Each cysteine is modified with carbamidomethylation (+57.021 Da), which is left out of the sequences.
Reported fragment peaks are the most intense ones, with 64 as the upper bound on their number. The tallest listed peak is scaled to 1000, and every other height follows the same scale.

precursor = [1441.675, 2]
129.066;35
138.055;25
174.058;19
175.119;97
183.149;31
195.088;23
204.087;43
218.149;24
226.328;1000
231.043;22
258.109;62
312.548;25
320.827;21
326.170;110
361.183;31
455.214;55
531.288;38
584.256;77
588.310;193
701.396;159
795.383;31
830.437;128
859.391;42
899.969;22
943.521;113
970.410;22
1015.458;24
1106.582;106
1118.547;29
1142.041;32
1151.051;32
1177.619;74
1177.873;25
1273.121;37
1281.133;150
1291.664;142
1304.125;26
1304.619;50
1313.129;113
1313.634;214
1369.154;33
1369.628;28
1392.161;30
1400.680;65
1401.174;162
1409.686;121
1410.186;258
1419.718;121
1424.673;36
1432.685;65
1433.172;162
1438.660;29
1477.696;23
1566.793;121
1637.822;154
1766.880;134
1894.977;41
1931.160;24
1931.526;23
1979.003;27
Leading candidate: EQPLDEEM[+15.9949]KEAFQNAYLELGGLGER
P(correct): 0.99
Runners-up: none
Mods: oxidation on M8
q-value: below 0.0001
Identified fragments:
129.066;35 none
138.055;25 none
174.058;19 none
175.119;97 y1
183.149;31 none
195.088;23 none
204.087;43 none
218.149;24 none
226.328;1000 none
231.043;22 none
258.109;62 b2
312.548;25 none
320.827;21 none
326.170;110 internal PLD
361.183;31 y3
455.214;55 internal PLDE
531.288;38 y5
584.256;77 internal PLDEE
588.310;193 y6
701.396;159 y7
795.383;31 none
830.437;128 y8
859.391;42 none
899.969;22 none
943.521;113 y9
970.410;22 none
1015.458;24 none
1106.582;106 y10
1118.547;29 none
1142.041;32 y20-NH3(2+)
1151.051;32 none
1177.619;74 y11
1177.873;25 none
1273.121;37 none
1281.133;150 y23-CH4SO(2+)
1291.664;142 y12
1304.125;26 y23-H2O(2+)
1304.619;50 y23-NH3(2+)
1313.129;113 y23(2+)
1313.634;214 y23(2+)+i
1369.154;33 none
1369.628;28 none
1392.161;30 none
1400.680;65 none
1401.174;162 none
1409.686;121 parent-CH4SO(2+)
1410.186;258 parent-CH4SO(2+)+i
1419.718;121 y13
1424.673;36 none
1432.685;65 parent-H2O(2+)
1433.172;162 parent-NH3(2+)
1438.660;29 none
1477.696;23 none
1566.793;121 y14
1637.822;154 y15
1766.880;134 y16
1894.977;41 y17
1931.160;24 none
1931.526;23 none
1979.003;27 none

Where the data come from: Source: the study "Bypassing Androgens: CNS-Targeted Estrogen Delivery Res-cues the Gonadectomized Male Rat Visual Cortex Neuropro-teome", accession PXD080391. The sample analysed here came from Rattus norvegicus. enzyme=trypsin. MS instrument: Orbitrap Exploris 480.